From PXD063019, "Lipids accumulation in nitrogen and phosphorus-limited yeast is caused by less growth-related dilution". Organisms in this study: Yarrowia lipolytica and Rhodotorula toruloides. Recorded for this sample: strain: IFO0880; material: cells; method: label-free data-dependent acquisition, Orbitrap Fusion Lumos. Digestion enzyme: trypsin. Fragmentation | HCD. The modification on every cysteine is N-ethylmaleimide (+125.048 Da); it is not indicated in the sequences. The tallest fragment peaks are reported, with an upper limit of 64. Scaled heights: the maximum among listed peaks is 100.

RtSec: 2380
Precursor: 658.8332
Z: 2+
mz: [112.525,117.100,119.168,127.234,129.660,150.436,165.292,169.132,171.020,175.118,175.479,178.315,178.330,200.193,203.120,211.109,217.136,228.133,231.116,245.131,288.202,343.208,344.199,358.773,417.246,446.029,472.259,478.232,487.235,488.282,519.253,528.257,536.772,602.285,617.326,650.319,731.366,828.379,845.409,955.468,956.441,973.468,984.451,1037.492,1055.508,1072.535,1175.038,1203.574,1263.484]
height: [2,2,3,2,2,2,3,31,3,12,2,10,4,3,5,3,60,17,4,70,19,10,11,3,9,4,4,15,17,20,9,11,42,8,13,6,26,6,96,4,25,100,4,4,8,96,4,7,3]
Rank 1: LMVQNNEAELR
Reliability: 99%
Competing matches: none found
Elemental formula: C54H93N17O19S
Calculated monoisotopic mass: 1315.6554 Da
Share of listed intensity explained: 86%
Backbone bonds with an ion: 10 of 10
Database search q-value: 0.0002
Measured neutral mass: 1315.652 Da
Annotated peaks:
* 175.118 = y1
* 288.202 = y2
* 417.246 = y3
* 488.282 = y4
* 617.326 = y5
* 731.366 = y6
* 845.409 = y7
* 973.468 = y8
* 487.235 = y8++
* 1072.535 = y9
* 536.772 = y9++
* 1203.574 = y10
* 602.285 = y10++
* 245.131 = b2
* 344.199 = b3
* 472.259 = b4
* 828.379 = y7-NH3
* 956.441 = y8-NH3
* 478.232 = y8-H2O++
* 1055.508 = y9-NH3
* 528.257 = y9-NH3++
* 217.136 = a2
* 650.319 = parent-NH3++
* 203.120 = MV-CO internal
* 228.133 = VQ internal
* 231.116 = MV internal